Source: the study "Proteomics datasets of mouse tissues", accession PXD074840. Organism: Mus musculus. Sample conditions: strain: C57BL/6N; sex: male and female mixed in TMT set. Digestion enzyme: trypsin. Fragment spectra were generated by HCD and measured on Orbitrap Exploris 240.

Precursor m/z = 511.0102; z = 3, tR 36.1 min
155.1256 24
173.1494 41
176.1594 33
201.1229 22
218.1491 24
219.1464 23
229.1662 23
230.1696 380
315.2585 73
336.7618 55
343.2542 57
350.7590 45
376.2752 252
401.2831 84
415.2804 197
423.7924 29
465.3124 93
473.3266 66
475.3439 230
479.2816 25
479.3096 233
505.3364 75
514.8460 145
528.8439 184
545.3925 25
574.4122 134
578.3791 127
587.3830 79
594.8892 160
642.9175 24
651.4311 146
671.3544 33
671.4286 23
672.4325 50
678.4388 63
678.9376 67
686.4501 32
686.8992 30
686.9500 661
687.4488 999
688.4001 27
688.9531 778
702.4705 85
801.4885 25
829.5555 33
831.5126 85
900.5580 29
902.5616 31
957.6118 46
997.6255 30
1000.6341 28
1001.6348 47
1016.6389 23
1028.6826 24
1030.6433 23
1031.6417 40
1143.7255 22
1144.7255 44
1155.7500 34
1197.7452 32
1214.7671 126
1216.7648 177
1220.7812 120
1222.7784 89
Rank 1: [+229.1629]-LK[+229.1629]EQVVK[+229.1629] [99%]
PTMs: a TMT 6/10/11-plex tag on the N-terminus, a TMT 6/10/11-plex tag on K2 and a TMT 6/10/11-plex tag on K7
Monoisotopic mass: 1530.0113 Da
Mass error: -1.7 ppm
Explained intensity: 34%
Bond coverage: 6 of 6
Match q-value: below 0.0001
From protein: Aldo-keto reductase family 1 member B1 (Akr1b1, P45376)
Location: 63-69
Protein's organism: Mus musculus
Observed mass: 1530.009 Da
Residues the ladder does not order: none
Peaks accounted for:
230.1696 → cleaved tag
315.2585 → a1
343.2542 → b1
350.7590 → b2++
376.2752 → y1
415.2804 → b3++
475.3439 → y2
479.3096 → b4++
505.3364 → precursor-NH3+++
528.8439 → b5++
574.4122 → y3
578.3791 → b6++
594.8892 → y6++
702.4705 → y4
829.5555 → b3
831.5126 → y5
957.6118 → b4
1155.7500 → b6